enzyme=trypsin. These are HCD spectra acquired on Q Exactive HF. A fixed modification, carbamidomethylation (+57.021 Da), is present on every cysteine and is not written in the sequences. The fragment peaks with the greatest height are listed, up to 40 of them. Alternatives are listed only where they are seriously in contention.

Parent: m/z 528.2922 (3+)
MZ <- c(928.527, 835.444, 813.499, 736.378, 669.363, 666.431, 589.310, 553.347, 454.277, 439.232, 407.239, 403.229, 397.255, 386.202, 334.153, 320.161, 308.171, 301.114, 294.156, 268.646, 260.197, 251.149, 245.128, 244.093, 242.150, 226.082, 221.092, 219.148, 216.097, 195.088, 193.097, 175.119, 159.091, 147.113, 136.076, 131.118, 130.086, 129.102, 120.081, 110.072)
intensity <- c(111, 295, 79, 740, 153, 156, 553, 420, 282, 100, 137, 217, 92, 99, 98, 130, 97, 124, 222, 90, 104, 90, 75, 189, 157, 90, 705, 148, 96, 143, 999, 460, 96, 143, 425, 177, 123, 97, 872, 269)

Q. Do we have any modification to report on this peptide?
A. Nope.

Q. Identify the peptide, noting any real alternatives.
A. LQNEGIDFLVGHIK
P(correct): 0.99

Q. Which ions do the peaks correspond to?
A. {"120.081": "imm. F", "553.347": "y5", "454.277": "y4", "110.072": "imm. H", "294.156": "int(VGH)", "242.150": "b2", "666.431": "y6", "147.113": "y1", "407.239": "int(LVGH)", "301.114": "int(NEG)", "130.086": "y1-NH3", "928.527": "y8", "260.197": "y2", "129.102": "y1-H2O", "308.171": "int(GHI)", "397.255": "y3", "813.499": "y7"}

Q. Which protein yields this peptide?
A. BTB domain-containing protein (btb-9, O16746, Caenorhabditis elegans), residues 57 to 70.

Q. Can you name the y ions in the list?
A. y1, y2, y3, y4, y5, y6, y7 and y8.

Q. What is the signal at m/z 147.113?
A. The peak at m/z 147.113 is y1: the last residue (K), charge 1+.